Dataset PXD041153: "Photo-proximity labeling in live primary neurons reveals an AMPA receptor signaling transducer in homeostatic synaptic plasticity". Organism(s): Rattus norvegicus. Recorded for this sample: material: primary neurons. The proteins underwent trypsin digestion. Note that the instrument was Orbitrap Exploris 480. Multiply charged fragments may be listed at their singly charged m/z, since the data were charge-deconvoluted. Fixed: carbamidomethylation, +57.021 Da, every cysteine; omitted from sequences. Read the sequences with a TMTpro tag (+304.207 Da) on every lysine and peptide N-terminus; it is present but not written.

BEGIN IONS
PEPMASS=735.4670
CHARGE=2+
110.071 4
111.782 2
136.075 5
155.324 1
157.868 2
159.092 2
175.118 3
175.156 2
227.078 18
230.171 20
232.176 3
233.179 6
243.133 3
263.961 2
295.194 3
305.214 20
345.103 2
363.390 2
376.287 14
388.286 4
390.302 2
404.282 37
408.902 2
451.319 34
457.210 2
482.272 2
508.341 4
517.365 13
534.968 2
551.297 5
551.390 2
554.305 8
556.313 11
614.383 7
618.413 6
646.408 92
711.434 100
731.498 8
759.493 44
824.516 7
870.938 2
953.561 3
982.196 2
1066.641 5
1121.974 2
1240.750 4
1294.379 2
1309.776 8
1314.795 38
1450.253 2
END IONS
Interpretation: VLELYPK (prob. 0.75); VLELPYK (prob. 0.20)
Two adjacent residues could be the other way round.
Assigned peaks (best match): y1 451.319 | y3 711.434 | y4 824.516 | y5 953.561 | y6 1066.641 | b1 404.282 | b2 517.365 | b3 646.408 | b4 759.493 | a1 376.287 | a3 618.413 | a4 731.498 | internal LE 243.133 | imm(Y) 136.075 | tag ion 305.214